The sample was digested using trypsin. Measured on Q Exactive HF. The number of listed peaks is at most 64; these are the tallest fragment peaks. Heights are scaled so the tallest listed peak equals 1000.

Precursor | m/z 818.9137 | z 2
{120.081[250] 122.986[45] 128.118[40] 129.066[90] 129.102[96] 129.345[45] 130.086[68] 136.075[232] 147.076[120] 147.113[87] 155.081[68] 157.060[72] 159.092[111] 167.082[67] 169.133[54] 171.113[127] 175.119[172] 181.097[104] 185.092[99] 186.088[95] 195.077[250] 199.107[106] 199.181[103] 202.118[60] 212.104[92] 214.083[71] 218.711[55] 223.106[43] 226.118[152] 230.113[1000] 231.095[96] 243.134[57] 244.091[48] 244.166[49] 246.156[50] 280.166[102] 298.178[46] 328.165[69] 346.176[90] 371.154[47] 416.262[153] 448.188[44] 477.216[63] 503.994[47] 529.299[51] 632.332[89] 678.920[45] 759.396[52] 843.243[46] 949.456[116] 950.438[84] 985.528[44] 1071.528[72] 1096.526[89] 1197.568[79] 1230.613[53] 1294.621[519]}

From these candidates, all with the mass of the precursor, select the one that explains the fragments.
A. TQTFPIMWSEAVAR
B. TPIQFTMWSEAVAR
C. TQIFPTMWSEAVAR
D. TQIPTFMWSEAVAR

D, i.e. TQIPTFMWSEAVAR. b and y ions matched in the spectrum: 6 for A, 7 for B, 7 for C and 9 for D.

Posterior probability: 0.99
Ion assignments: {"230.113": "b2", "1294.621": "y11", "120.081": "immonium F", "175.119": "y1", "416.262": "y4", "171.113": "int. AV", "949.456": "y8", "159.092": "immonium W", "199.107": "int. PT", "181.097": "int. PT-H2O", "212.104": "b2-H2O", "346.176": "int. PTF", "632.332": "y6", "1096.526": "y9", "1197.568": "y10", "328.165": "int. PTF-H2O", "477.216": "int. PTFM", "202.118": "a2", "246.156": "y2"}